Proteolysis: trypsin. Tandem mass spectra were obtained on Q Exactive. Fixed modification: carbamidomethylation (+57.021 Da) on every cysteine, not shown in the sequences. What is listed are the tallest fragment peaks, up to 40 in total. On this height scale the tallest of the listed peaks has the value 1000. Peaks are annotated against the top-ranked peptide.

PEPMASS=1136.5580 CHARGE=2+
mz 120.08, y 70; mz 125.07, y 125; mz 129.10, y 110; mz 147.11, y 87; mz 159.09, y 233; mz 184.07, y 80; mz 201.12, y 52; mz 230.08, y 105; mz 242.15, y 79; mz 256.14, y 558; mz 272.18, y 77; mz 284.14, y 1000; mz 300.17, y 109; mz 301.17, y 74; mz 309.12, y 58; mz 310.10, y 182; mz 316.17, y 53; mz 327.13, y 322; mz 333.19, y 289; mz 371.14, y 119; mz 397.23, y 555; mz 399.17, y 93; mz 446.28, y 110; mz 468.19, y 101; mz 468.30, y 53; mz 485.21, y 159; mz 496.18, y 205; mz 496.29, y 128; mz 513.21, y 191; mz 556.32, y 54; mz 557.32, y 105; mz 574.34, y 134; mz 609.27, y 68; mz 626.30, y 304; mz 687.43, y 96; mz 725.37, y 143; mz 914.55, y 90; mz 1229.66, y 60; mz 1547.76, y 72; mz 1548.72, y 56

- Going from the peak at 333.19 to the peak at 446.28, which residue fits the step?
  A difference of 113.09 is observed; it matches leucine or isoleucine (L/I), residue mass 113.08.

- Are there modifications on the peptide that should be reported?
  No, there is none to report.

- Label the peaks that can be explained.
  y1 +K 147.11 | y2 +W 333.19 | y3 +I 446.28 | y4 +Q 574.34 | y5 +L 687.43 | y7 +NL 914.55 | y10 +AED 1229.66 | y13 +CSA 1547.76 | b2 +ND 230.08 | b3 +P 327.13 | b4 +W 513.21 | b5 +L 626.30 | b6 +V 725.37 | y1-H2O 129.10 | y2-NH3 316.17 | y4-H2O 556.32 | y4-NH3 557.32 | b3-H2O 309.12 | b3-NH3 310.10 | b4-NH3 496.18 | b5-NH3 609.27 | a4 485.21 | LQ internal 242.15 | PW-CO internal 256.14 | WL-CO internal 272.18 | PW internal 284.14 | WL internal 300.17 | PWL internal 397.23 | DPW internal 399.17 | PWLV internal 496.29 | immonium W 159.09

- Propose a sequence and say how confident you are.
  NDPWLVCSAAEDNLLQIWK - confident, 99%

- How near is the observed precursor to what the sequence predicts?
  The theoretical m/z is 1136.5570, which gives an error of +0.9 ppm.

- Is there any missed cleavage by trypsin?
  None present.

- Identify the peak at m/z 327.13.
  The peak at m/z 327.13 is the ion b3, which here means the first 3 residues (NDP), charge 1+.